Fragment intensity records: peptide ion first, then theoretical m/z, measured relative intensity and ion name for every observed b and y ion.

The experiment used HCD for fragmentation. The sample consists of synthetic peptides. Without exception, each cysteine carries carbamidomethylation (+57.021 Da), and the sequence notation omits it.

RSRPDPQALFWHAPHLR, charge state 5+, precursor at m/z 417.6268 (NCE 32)
175.119 14 y1
200.624 2 b3++
213.135 1 y3++
244.140 1 b2
244.142 1 y6+++
261.661 2 y4++
279.816 1 b7+++
288.203 6 y2
306.664 100 b5++
355.191 9 b6++
355.191 9 y8+++
365.709 29 y6++
392.886 1 y9+++
400.242 1 b3
419.220 50 b7++
425.262 4 y3
454.738 45 b8++
458.749 10 y7++
459.251 4 y11+++
511.281 12 b9++
522.315 52 y4
532.283 8 y8++
584.815 6 b10++
588.825 2 y9++
593.352 37 y5
612.321 9 b5
614.329 1 y15+++
624.343 1 y10++
677.854 1 b11++
688.373 1 y11++
730.411 18 y6
916.490 2 y7

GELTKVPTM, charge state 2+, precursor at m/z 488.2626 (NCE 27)
150.058 53 y1
187.071 94 b2
251.106 16 y2
300.155 16 b3
348.159 100 y3
363.213 7 b7++
395.231 26 y7++
401.203 14 b4
413.737 3 b8++
447.227 20 y4
529.298 7 b5
575.322 35 y5
628.366 48 b6
676.370 87 y6
725.419 6 b7
789.454 57 y7
826.467 25 b8

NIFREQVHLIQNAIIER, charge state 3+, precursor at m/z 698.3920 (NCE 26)
175.119 7 y1
228.134 2 b2
417.246 4 y3
422.238 2 y7++
444.240 2 b7++
512.770 100 b8++
530.330 10 y4
569.312 84 b9++
601.367 8 y5
603.851 16 y10++
625.854 34 b10++
689.883 25 b11++
715.410 29 y6
746.905 9 b12++
782.423 14 b13++
788.405 2 b6
838.965 10 b14++
843.468 55 y7
887.473 34 b7
933.521 15 y15++
956.552 54 y8
960.029 7 b16++
1024.532 12 b8
1069.636 26 y9
1137.616 2 b9

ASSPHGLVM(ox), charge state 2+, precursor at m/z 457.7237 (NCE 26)
159.076 19 b2
166.053 100 y1
246.108 1 b3
265.122 25 y2
325.666 1 b7++
335.173 3 y6++
343.161 1 b4
375.201 1 b8++
378.206 1 y3
378.689 13 y7++
422.205 14 y8++
435.227 5 y4
480.220 5 b5
537.242 4 b6
572.286 14 y5
650.326 26 b7
669.339 26 y6
749.394 64 b8
756.371 38 y7
843.403 15 y8

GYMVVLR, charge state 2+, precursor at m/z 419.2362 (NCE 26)
175.119 9 y1
221.092 26 b2
243.674 1 y4++
288.203 7 y2
309.194 8 y5++
352.133 11 b3
387.271 46 y3
390.725 1 y6++
451.201 2 b4
486.340 74 y4
550.269 1 b5
617.380 100 y5

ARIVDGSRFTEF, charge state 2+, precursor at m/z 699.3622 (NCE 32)
166.086 10 y1
228.146 18 b2
428.243 16 b8++
440.298 6 b4
555.325 100 b5
616.823 26 b11++
843.400 91 y7
958.427 22 y8
1057.495 20 y9
1170.579 21 y10

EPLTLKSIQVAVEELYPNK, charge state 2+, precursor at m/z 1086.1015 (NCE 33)
147.113 7 y1
261.156 14 y2
358.208 100 y3
441.234 8 b4
521.272 24 y4
554.318 6 b5
640.385 8 b12++
682.413 5 b6
704.906 4 b13++
763.398 8 y6
769.427 9 b14++
882.529 5 b8
892.441 7 y7
991.509 4 y8
1062.547 11 y9
1161.615 11 y10
1289.674 10 y11
1489.790 20 y13
1537.847 5 b14
1617.885 6 y14

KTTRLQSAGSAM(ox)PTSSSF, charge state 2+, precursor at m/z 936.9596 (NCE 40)
166.086 40 y1
253.118 79 y2
472.270 15 b9++
487.299 32 b4
515.786 33 b10++
551.304 53 b11++
600.383 17 b5
624.822 17 b12++
625.283 62 y6
728.441 32 b6
815.473 20 b7
886.510 27 b8
943.532 25 b9
1030.564 35 b10
1101.601 100 b11
1248.636 31 b12

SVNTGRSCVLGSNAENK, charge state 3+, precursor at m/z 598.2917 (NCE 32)
147.113 19 y1
187.108 27 b2
261.156 20 y2
301.151 4 b3
390.198 4 y3
416.712 2 y8++
431.695 2 b8++
461.235 7 y4
481.230 2 b9++
566.282 7 b11++
575.278 8 y5
589.777 19 y11++
615.321 2 b6
662.310 12 y6
696.338 17 y13++
719.332 40 y7
746.862 22 y14++
803.884 100 y15++
832.416 19 y8
853.418 2 y16++
862.384 11 b8
961.452 16 b9

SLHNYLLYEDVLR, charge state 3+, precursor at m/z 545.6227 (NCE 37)
175.119 48 y1
201.123 5 b2
288.203 17 y2
308.148 1 b5++
338.182 24 b3
387.271 62 y3
397.706 2 y6++
452.225 38 b4
502.298 81 y4
615.289 72 b5
631.341 92 y5
728.373 47 b6
794.404 100 y6
841.457 13 b7
907.488 28 y7
1004.520 1 b8